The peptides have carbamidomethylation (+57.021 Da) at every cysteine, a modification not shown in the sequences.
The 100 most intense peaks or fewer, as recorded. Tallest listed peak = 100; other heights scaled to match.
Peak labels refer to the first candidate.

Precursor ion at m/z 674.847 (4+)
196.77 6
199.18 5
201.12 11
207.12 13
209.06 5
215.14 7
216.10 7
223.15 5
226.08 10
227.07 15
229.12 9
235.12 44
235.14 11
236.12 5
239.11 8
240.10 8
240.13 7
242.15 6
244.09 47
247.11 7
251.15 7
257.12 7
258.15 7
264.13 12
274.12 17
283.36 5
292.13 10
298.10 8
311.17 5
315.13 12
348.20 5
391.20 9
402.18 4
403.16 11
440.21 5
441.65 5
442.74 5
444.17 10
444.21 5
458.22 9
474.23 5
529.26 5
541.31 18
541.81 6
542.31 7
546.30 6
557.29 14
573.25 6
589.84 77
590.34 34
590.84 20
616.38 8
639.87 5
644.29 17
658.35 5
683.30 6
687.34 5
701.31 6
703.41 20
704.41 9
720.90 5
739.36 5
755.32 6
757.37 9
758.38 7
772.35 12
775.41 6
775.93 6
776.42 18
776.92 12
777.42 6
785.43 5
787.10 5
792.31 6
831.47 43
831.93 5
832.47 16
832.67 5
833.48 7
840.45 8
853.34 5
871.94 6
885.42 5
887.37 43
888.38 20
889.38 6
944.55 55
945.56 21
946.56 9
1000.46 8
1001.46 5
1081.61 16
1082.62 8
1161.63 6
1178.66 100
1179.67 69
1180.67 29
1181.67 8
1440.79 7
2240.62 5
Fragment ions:
  1178.66 y10
  589.84 y10(2+)
  1179.67 y10 iso1
  944.55 y8
  244.09 b2
  235.12 int(PH)
  887.37 b8
  831.47 y7
  590.34 y10(2+) iso1
  1180.67 y10 iso2
  945.56 y8 iso1
  590.84 y10(2+) iso2
  888.38 b8 iso1
  703.41 y6
  541.31 y9(2+)
  776.42 y13-NH3(2+)
  832.47 y7 iso1
  1081.61 y9
  227.07 b2-NH3
  207.12 int(PH-CO)
  772.35 b7
  776.92 y13-NH3(2+) iso1
  264.13 int(QY-CO)
  315.13 b3
  201.12 int(DL-CO)
  226.08 b2-H2O
  292.13 int(QY)
  444.17 b4
  946.56 y8 iso2
  458.22 int(AEKE)
  391.20 int(QYV)
  704.41 y6 iso1
  229.12 int(DL)
  1000.46 b9
  1181.67 y10 iso3
  616.38 y5
  840.45 y14-NH3(2+)
  1082.62 y9 iso1
  298.10 b3-NH3
  257.12 int(QQ)
  215.14 int(TI)
  1440.79 y12
  251.15 int(HL)
  258.15 int(EK)
  240.13 int(EK-H2O)
  542.31 y9(2+) iso2
  833.48 y7 iso2
  216.10 a2
  889.38 b8 iso2
  755.32 b7-NH3
  775.93 y13-H2O(2+)
  541.81 y9(2+) iso1
  683.30 b6-H2O
  242.15 int(LQ)
  1161.63 y10-NH3
  777.42 y13-NH3(2+) iso2
  701.31 b6
  1001.46 b9 iso1
  348.20 int(PHL)
  236.12 int(PH) iso1
  720.90 y12(2+)
  444.21 int(KEAD)
  223.15 int(HL-CO)
Sequence: DQAEKEADLQQYVPHLQSNTILR
Reliability: 99%
Lower-ranked matches: none
Modified residues: none
Share of listed intensity explained: 81%
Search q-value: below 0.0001
Protein's organism: Dicentrarchus labrax
Stretches of unproven order: D1-Q2, K5-E6, Y12-V13, N19-R23

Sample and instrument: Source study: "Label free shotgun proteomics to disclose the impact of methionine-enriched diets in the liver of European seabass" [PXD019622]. Sample: Dicentrarchus labrax. Conditions of this sample: material: liver; time: 85 days of feeding. The proteins had been digested by trypsin. Instrument = Q Exactive.